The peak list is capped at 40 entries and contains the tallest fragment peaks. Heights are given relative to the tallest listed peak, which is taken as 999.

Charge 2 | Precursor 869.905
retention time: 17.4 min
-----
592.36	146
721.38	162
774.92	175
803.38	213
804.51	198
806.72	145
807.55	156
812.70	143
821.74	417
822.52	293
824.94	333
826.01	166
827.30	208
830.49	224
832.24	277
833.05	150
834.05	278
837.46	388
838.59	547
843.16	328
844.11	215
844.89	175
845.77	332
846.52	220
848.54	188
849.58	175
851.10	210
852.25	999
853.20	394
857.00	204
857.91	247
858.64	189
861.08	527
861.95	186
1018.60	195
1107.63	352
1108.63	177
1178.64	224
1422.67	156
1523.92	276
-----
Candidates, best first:
1) SKTDEATEGVEEAASSK: 99%
Backbone bonds with an ion: 6 of 16 | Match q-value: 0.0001 | Stretches of unproven order: S1-K2, D4-E5, T7-V10, E12-K17
Peaks accounted for: 592.36 y6, 721.38 y7, 803.38 y8-NH3, 861.08 precursor-H2O 2+, 1018.60 b10, 1107.63 y11, 1108.63 y11 iso1, 1178.64 y12, 1422.67 y14, 1523.92 y15

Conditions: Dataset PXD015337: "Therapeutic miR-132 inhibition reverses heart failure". The biological source of the sample is Rattus norvegicus. Conditions of this sample: material: neonatal rat cardiomyocytes, membrane protein fraction. Proteins were digested with trypsin. The data come from Orbitrap Fusion Lumos. Fragment m/z values are accurate only to about 0.5.